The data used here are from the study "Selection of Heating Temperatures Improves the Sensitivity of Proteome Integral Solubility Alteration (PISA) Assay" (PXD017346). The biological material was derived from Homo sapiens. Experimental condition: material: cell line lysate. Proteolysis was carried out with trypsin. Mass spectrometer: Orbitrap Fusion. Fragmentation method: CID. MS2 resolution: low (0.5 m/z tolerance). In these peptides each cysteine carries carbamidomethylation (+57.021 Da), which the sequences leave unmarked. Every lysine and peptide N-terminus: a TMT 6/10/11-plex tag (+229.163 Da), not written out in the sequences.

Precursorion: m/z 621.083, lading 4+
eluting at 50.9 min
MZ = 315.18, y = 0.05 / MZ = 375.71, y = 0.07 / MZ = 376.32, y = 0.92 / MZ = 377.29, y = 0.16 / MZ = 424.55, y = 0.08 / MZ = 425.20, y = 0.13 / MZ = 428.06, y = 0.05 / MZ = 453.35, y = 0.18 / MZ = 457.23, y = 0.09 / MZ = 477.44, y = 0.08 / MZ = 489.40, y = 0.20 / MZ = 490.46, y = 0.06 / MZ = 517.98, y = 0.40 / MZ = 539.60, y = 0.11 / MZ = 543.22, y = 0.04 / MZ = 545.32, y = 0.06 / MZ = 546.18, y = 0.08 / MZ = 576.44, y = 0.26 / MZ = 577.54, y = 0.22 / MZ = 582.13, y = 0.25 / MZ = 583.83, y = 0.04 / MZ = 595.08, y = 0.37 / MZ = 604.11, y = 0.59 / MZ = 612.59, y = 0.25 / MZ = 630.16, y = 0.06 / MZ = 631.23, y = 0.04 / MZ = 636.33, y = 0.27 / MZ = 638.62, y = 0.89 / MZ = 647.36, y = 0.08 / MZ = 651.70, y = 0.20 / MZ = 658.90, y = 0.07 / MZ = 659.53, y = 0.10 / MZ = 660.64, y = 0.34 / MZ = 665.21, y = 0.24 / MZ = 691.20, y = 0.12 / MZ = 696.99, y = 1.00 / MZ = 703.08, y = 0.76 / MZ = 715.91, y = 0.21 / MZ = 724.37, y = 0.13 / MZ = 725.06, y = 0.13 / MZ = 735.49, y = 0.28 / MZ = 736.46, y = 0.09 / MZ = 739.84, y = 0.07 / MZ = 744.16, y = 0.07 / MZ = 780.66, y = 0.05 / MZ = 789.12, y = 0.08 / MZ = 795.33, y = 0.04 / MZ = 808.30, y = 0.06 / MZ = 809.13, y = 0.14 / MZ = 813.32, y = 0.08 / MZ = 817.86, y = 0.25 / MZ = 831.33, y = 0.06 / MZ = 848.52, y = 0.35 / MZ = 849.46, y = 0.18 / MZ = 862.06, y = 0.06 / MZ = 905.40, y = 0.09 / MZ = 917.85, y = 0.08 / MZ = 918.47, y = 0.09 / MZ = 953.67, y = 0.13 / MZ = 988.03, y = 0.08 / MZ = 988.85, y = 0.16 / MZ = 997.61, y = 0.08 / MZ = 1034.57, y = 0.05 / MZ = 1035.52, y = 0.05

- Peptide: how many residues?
  Its length is 18 residues.

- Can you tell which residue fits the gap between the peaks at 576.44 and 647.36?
  Observed 70.92, residue mass 71.04, matched to alanine (A).

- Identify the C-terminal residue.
  The residue is lysine (K).

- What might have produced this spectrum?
  NLYDIGEQLDSEDLASLK - very high

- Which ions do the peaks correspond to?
  376.32: y1
489.40: y2
576.44: y3
647.36: y4
604.11: y9^2
660.64: y10^2
724.37: y11^2
789.12: y12^2
817.86: y13^2
457.23: b2
735.49: b4
848.52: b5
905.40: b6
1034.57: b7
517.98: b7^2
638.62: b9^2
953.67: b15^2
988.03: b16-H2O^2
377.29: y1 13C
490.46: y2 13C
736.46: b4 13C
849.46: b5 13C

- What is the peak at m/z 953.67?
  The annotation at m/z 953.67 is b15^2, which stands for the first 15 residues (NLYDIGEQLDSEDLA), charge 2+.

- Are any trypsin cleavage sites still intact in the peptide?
  Missed sites: 0.